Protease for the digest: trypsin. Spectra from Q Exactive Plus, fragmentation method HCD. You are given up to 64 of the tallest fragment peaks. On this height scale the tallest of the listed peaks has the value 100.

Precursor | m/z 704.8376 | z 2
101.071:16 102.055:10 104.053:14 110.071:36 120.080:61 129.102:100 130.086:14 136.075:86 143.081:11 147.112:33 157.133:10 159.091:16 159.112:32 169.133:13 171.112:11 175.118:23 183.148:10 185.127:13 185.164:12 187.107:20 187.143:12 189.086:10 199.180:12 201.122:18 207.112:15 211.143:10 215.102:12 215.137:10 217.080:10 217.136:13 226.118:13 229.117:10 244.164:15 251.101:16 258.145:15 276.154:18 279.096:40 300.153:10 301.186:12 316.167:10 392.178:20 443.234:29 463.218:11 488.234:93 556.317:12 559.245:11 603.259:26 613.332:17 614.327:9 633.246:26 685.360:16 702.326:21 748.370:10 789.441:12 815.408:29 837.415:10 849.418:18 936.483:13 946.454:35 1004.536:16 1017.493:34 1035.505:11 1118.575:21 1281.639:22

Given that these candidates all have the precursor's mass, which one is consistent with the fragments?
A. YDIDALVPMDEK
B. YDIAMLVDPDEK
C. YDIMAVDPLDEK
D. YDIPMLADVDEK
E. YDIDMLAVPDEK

Choose B, YDIAMLVDPDEK. Series b and y, matched ions: 5 for A, 11 for B, 6 for C, 5 for D and 6 for E.

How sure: 99%
Matched peaks: 147.112 y1; 276.154 y2; 488.234 y4; 603.259 y5; 702.326 y6; 815.408 y7; 946.454 y8; 1017.493 y9; 279.096 b2; 392.178 b3; 463.218 b4; 129.102 y1-H2O; 130.086 y1-NH3; 258.145 y2-H2O; 251.101 a2; 300.153 DIA internal; 316.167 IAM internal; 102.055 imm. E; 104.053 imm. M; 136.075 imm. Y